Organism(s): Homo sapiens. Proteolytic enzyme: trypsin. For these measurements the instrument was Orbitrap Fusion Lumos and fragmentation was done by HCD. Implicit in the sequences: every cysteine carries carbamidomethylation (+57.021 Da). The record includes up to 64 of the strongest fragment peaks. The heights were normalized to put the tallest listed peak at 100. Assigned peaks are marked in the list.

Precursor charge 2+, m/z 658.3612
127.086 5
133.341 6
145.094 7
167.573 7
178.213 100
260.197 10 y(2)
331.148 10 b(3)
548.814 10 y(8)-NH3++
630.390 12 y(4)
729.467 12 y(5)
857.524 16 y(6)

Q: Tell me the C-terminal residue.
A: Residue: lysine (K).

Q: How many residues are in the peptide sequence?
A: Number of residues: 10.

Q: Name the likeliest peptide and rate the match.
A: AMQQQVQK[+114.0429]LK (98%)

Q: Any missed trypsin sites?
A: None.

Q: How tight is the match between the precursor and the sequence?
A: Referenced to the computed m/z of 658.3612, the error is 0.0 ppm.

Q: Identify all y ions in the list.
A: y2, y4, y5 and y6.

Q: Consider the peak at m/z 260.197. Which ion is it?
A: What appears at m/z 260.197 is y(2), namely the last 2 residues (LK), charge 1+.